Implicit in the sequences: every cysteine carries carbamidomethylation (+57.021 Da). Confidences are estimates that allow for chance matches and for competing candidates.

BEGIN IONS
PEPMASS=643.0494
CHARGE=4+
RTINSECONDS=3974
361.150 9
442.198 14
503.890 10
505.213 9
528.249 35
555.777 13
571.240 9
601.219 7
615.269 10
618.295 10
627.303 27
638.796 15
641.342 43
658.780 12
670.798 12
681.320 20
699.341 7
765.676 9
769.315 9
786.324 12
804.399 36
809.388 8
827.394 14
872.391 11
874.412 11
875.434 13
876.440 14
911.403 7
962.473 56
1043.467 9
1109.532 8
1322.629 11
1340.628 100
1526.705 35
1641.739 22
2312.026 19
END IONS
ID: EKPSQEQTDWSGSFSAYLESHR (confident, 99%)
PTMs: none | Formula: C111H161N31O40 | Precursor error: +6.5 ppm | Cleavages seen: 13 of 21
Matched peaks: y4 at 528.249; y5 at 641.342; y6 at 804.399; y7 at 875.434; y8 at 962.473; y9 at 1109.532; y11^2 at 627.303; y12 at 1340.628; y13 at 1526.705; y14 at 1641.739; y20 at 2312.026; b6 at 699.341; b7 at 827.394; b9 at 1043.467; b10^2 at 615.269; b11^2 at 658.780; y11-H2O^2 at 618.295; y12-H2O at 1322.629; b6-H2O at 681.320; b7-H2O at 809.388; b8-NH3 at 911.403; prec-NH3^4 at 638.796; internal PSQE at 442.198; y7+i at 876.440

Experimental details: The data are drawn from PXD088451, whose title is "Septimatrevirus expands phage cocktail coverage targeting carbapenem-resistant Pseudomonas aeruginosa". Septimatrevirus and Pbunavirus phages were isolated and characterized for host range against carbapenem-resistant Pseudomonas aeruginosa, cytotoxicity and cocktail stability. Proteomics was used to characterize a purified phage preparation (virion proteins); a single run is deposited. Proteins were proteolysed with trypsin. The instrument used was timsTOF HT.